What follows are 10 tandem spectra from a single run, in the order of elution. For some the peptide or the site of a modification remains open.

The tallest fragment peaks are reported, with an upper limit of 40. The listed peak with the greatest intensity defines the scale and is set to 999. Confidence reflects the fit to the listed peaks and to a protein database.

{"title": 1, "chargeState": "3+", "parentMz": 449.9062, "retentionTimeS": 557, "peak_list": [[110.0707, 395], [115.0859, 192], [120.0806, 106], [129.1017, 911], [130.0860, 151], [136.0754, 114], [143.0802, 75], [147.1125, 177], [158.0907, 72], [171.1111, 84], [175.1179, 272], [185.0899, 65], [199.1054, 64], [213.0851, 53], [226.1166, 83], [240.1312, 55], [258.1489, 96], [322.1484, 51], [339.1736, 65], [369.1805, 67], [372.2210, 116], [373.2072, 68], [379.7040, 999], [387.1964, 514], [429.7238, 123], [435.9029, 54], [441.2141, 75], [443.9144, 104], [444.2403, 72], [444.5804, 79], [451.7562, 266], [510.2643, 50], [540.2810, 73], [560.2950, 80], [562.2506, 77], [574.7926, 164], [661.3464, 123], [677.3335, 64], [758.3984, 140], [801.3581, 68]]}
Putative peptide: AKEATGLHVHER (95%)
Precursor error: -6.5 ppm; Share of listed intensity explained: 27%; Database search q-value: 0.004; Species: Homo sapiens; Residues whose order the peaks leave open: A1-K2, A4-L7, H10-E11
Annotation: 110.0707 is imm. H, 158.0907 is y(1)-NH3+, 175.1179 is y(1)+, 339.1736 is y(5)++, 387.1964 is y(6)-NH3++, 441.2141 is y(3)+, 510.2643 is y(9)++, 540.2810 is y(4)+, 574.7926 is y(10)++, 677.3335 is y(5)+

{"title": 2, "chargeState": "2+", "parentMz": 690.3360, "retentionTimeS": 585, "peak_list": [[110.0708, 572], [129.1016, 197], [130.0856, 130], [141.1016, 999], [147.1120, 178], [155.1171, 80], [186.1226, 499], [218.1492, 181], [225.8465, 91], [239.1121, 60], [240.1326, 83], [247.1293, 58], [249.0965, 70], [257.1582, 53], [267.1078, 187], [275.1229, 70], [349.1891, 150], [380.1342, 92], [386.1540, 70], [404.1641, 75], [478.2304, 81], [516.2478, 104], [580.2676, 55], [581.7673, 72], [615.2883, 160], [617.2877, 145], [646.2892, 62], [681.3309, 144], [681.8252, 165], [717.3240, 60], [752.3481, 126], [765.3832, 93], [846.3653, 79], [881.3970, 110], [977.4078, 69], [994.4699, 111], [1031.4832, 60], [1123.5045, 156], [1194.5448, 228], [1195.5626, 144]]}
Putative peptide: (+57.02)-KAEIEHHEMAK (55%); alternatively K(+57.02)AEIEHHEMAK (30%)
Positional isomers that this scan does not fully resolve.
Species: Homo sapiens
Annotation under the best match: 110.0708 is imm. H, 129.1016 is y(1)-H2O+, 130.0856 is y(1)-NH3+, 147.1120 is y(1)+, 186.1226 is b(1)+, 218.1492 is y(2)+, 239.1121 is internal-EH-CO, 240.1326 is b(2)-NH3+, 247.1293 is internal-HH-CO, 249.0965 is internal-EH-H2O, 257.1582 is b(2)+, 267.1078 is internal-EH, 275.1229 is internal-HH, 349.1891 is y(3)+, 386.1540 is internal-EHH-H2O, 404.1641 is internal-EHH, 478.2304 is y(4)+, 516.2478 is b(8)++, 581.7673 is b(9)++, 615.2883 is y(5)+, 617.2877 is b(10)++, 681.3309 is p-H2O++, 681.8252 is p-NH3++, 752.3481 is y(6)+, 765.3832 is b(6)+, 881.3970 is y(7)+, 994.4699 is y(8)+, 1031.4832 is b(8)+, 1123.5045 is y(9)+, 1194.5448 is y(10)+

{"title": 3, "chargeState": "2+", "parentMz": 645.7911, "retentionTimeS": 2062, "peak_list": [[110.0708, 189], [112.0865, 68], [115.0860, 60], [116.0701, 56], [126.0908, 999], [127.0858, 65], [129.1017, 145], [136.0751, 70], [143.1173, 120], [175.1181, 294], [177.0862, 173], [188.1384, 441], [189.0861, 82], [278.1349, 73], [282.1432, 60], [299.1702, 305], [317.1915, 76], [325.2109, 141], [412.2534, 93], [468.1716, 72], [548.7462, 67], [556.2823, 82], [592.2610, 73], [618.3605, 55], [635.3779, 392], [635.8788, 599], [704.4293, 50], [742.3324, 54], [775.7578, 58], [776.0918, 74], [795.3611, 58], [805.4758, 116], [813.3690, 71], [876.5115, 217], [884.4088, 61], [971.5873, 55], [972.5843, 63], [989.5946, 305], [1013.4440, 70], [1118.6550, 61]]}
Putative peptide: QPSGDSGLAAETSA (90%)
Precursor error: -4.6 ppm; Share of listed intensity explained: 10%; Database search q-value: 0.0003; Species: Homo sapiens; Residues whose order the peaks leave open: Q1-L8, S13-A14
Annotation: 177.0862 is y(2)+, 278.1349 is y(3)+, 468.1716 is b(5)-NH3+, 742.3324 is b(8)+, 795.3611 is b(9)-H2O+, 813.3690 is b(9)+, 884.4088 is b(10)+, 1013.4440 is b(11)+

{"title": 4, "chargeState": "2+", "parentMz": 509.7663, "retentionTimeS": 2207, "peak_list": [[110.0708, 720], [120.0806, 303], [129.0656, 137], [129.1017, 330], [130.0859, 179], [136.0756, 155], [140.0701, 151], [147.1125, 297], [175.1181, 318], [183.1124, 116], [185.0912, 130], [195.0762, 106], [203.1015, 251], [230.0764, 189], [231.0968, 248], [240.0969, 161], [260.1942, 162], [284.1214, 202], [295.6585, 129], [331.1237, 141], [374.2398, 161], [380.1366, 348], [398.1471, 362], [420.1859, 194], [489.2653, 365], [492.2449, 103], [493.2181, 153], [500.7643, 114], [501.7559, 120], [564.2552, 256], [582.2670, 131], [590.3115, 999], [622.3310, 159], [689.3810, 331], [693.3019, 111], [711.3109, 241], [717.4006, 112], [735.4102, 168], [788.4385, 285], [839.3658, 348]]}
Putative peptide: no confident match

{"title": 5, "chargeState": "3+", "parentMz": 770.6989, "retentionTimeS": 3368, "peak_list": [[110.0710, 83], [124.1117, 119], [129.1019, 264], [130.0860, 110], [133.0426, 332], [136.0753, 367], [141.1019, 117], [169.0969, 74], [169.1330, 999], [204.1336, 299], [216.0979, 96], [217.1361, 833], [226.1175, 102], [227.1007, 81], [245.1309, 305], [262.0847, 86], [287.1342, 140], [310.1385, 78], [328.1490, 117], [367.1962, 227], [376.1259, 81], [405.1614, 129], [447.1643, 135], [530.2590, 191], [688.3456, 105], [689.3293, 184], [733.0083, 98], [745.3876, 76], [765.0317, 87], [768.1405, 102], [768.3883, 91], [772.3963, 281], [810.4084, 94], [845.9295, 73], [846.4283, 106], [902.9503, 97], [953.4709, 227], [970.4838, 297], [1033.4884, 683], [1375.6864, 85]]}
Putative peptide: not identified

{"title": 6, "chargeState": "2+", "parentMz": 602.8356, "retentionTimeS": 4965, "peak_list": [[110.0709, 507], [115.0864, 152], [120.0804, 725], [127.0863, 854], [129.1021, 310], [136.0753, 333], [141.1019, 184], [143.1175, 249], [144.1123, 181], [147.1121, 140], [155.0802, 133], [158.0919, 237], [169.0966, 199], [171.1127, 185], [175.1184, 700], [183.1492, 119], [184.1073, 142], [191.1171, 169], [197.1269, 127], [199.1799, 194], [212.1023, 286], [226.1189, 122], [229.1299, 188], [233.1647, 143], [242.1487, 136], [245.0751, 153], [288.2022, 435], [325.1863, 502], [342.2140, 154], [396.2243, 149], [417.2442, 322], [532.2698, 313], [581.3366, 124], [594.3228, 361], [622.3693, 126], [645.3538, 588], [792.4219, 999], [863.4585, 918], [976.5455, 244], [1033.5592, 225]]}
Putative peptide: (+43.01)-KGLAFLDELR (90%)
Precursor error: -3.8 ppm; Share of listed intensity explained: 67%; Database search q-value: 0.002; Species: Homo sapiens; Residues whose order the peaks leave open: none
Annotation: 120.0804 is imm. F, 143.1175 is internal-GL-CO, 144.1123 is a(1)+, 158.0919 is y(1)-NH3+, 171.1127 is internal-GL, 175.1184 is y(1)+, 212.1023 is b(2)-NH3+, 229.1299 is b(2)+, 242.1487 is internal-GLA, 245.0751 is internal-DE, 288.2022 is y(2)+, 325.1863 is b(3)-NH3+, 342.2140 is b(3)+, 396.2243 is b(4)-NH3+, 417.2442 is y(3)+, 532.2698 is y(4)+, 594.3228 is p-NH3++, 645.3538 is y(5)+, 792.4219 is y(6)+, 863.4585 is y(7)+, 976.5455 is y(8)+, 1033.5592 is y(9)+

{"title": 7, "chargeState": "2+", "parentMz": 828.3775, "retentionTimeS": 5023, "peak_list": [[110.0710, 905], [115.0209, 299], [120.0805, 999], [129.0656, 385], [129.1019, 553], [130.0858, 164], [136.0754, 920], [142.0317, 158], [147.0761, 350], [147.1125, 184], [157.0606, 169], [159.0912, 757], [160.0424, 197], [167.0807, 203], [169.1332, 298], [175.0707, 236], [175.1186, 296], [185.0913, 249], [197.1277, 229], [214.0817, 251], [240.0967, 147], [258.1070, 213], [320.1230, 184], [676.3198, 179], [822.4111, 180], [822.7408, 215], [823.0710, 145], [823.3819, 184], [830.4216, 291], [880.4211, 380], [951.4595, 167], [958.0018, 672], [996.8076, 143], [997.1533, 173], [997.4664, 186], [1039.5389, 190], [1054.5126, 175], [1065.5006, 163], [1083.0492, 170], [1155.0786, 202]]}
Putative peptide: EQWFNAPFAMTGEK (85%)
Precursor error: -2.7 ppm; Share of listed intensity explained: 31%; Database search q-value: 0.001; Species: Homo sapiens; Residues whose order the peaks leave open: E1-Q2, W3-F4, P7-E13
Annotation: 120.0805 is imm. F, 129.1019 is y(1)-H2O+, 130.0858 is y(1)-NH3+, 147.1125 is y(1)+, 159.0912 is imm. W, 240.0967 is b(2)-H2O+, 258.1070 is b(2)+, 880.4211 is y(8)+, 951.4595 is y(9)+, 1065.5006 is y(10)+

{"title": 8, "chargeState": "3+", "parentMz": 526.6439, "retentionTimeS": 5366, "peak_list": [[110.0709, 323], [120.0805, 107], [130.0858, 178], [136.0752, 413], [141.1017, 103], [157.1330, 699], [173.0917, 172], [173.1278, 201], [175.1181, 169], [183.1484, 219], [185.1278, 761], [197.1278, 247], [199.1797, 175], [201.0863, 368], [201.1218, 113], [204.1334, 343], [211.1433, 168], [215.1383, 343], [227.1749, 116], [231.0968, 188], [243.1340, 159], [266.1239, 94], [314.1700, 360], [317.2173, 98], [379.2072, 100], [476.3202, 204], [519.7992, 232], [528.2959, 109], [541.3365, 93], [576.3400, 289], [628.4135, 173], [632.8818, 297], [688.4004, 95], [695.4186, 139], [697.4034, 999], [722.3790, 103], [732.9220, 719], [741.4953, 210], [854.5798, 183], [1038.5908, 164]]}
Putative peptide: no reliable match

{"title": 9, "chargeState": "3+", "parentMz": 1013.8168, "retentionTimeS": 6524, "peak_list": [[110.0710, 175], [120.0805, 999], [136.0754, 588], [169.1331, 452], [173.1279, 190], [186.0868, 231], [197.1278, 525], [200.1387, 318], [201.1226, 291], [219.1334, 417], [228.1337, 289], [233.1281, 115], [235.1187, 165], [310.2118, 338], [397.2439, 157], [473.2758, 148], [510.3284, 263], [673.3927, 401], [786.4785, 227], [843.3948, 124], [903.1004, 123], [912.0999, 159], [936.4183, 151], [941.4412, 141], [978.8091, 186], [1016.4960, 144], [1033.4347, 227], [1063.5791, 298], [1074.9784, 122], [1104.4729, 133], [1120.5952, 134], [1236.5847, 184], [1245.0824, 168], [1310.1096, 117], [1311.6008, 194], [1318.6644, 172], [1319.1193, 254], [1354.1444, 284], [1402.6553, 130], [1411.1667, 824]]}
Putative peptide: VTPVLYLNYGPYSSYAPHYDSTFANIS (90%)
Precursor error: -1.7 ppm; Share of listed intensity explained: 79%; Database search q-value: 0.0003; Species: Homo sapiens; Residues whose order the peaks leave open: V1-T2, P3-V4, N8-Y9, P11-T22, F23-A24, I26-S27
Annotation: 110.0710 is imm. H, 120.0805 is imm. F, 136.0754 is imm. Y, 169.1331 is internal-PV-CO, 173.1279 is a(2)+, 186.0868 is internal-AN, 197.1278 is internal-PV, 200.1387 is internal-LN-CO, 201.1226 is b(2)+, 219.1334 is y(2)+, 228.1337 is internal-LN, 235.1187 is internal-PH, 310.2118 is internal-PVL, 397.2439 is b(4)+, 473.2758 is internal-PVLY, 510.3284 is b(5)+, 673.3927 is b(6)+, 786.4785 is b(7)+, 1063.5791 is b(9)+, 1120.5952 is b(10)+, 1236.5847 is b(22)-NH3++, 1245.0824 is b(22)++, 1310.1096 is b(23)-NH3++, 1354.1444 is b(24)++, 1402.6553 is b(25)-NH3++, 1411.1667 is b(25)++

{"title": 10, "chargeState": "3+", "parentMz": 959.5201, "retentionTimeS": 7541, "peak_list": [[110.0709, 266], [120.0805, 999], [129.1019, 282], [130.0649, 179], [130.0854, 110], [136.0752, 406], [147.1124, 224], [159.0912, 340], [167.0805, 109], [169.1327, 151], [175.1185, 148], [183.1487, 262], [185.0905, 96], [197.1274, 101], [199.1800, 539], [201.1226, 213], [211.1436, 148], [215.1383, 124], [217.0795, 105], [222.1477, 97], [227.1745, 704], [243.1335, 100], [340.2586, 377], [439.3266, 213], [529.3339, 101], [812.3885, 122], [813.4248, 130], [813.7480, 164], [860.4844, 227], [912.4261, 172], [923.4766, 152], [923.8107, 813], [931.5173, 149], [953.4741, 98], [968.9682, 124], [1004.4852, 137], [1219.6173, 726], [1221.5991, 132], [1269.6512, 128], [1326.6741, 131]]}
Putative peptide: LIIVPLSTLSNWAYEFDKWAPSVVK (60%)
Annotation: 120.0805 is imm. F, 129.1019 is y(1)-H2O+, 130.0854 is y(1)-NH3+, 136.0752 is imm. Y, 147.1124 is y(1)+, 159.0912 is imm. W, 167.0805 is internal-PS-H2O, 169.1327 is internal-VP-CO, 183.1487 is internal-PL-CO, 185.0905 is internal-PS, 197.1274 is internal-VP, 199.1800 is a(2)+, 201.1226 is internal-LS, 211.1436 is internal-PL, 215.1383 is internal-TL, 227.1745 is b(2)+, 340.2586 is b(3)+, 439.3266 is b(4)+, 529.3339 is y(5)+, 1219.6173 is y(21)++

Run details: The specimen is from Homo sapiens. Sample conditions: strain: Expi293F; material: purified recombinant PBAF complex bound to acetylated nucleosome; treatment: DSS cross-linking with ADP-BeF3. Proteolysis: trypsin. Setup: Q Exactive, HCD.